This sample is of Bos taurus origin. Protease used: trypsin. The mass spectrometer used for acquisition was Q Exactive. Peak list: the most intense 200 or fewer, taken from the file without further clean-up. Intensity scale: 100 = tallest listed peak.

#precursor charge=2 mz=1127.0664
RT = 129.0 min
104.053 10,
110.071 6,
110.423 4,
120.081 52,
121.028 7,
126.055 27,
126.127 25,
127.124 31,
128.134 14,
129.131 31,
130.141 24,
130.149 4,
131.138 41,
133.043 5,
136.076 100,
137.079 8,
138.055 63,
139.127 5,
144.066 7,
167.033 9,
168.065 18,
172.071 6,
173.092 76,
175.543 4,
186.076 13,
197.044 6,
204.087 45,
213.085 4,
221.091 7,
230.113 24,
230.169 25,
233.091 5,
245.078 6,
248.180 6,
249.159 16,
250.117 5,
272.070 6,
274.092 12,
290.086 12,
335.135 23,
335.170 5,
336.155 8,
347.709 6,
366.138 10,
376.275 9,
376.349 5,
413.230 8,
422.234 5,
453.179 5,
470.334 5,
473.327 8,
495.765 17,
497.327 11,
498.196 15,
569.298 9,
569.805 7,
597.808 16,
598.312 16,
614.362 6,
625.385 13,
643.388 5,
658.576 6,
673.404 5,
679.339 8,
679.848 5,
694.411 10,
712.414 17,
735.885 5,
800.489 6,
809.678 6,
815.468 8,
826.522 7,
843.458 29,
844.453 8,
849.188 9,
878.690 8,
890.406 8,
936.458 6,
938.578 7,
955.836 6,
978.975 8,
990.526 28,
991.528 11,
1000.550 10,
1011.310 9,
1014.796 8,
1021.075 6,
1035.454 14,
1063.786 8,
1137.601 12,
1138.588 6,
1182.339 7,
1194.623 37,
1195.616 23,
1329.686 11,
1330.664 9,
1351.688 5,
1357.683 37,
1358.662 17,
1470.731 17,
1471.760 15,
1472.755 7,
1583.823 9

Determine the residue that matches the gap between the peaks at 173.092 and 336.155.
Taking the difference yields 163.063, in agreement with tyrosine (Y), residue mass 163.063.

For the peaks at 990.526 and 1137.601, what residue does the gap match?
The gap equals 147.075 and corresponds to phenylalanine (F), which has a residue mass of 147.068.

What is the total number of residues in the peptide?
Residues: 18.

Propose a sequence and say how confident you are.
(+229.16)-GPIQSMFFGYLLYGNYPG (prob. 0.99)

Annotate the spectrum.
104.053 is immonium M; 120.081 is immonium F; 126.127 is tag reporter; 127.124 is tag reporter; 128.134 is tag reporter; 129.131 is tag reporter; 130.141 is tag reporter; 130.149 is tag reporter; 131.138 is tag reporter; 136.076 is immonium Y; 137.079 is immonium Y iso1; 173.092 is y2; 230.169 is intact tag; 335.135 is YGN internal; 336.155 is y3; 497.327 is b3; 498.196 is YGNY internal; 625.385 is b4; 694.411 is b5-H2O; 712.414 is b5; 815.468 is a6; 843.458 is b6; 990.526 is b7; 991.528 is b7 iso1; 1137.601 is b8; 1194.623 is b9; 1195.616 is b9 iso1; 1329.686 is a10; 1357.683 is b10

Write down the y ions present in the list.
y2 and y3.